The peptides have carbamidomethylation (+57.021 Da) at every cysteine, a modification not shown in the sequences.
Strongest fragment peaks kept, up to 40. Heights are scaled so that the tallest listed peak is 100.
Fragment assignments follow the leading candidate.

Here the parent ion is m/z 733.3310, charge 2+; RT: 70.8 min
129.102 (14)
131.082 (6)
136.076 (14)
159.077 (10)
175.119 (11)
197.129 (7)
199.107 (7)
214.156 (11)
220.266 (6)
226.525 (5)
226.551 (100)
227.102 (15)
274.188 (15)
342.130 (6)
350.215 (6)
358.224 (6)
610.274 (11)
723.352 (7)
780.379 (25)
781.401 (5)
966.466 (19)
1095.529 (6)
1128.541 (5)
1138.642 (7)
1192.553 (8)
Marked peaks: 175.119 [y1+ +R]; 610.274 [y4+ +FQC]; 723.352 [y5+ +L]; 780.379 [y6+ +G]; 966.466 [y7+ +W]; 1192.553 [y9+ +PE]; 159.077 [b2+ +SA]; 131.082 [a2+]; 342.130 [internal DPE]
Proposed peptide: SADPEWGLFQCR (confidence 0.99)
Mods: only the fixed ones | Formula: C64H92N18O20S | Theoretical neutral mass: 1464.6456 Da | Bonds covered: 7 of 11 | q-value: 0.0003 | Order not shown by the fragments: S1-A2, P4-E5, F9-C11

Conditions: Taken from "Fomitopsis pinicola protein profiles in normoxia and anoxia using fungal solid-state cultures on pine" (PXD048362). The biological source of the sample is Fomitopsis pinicola. enzyme=trypsin. Instrument for these spectra: Orbitrap Exploris 480.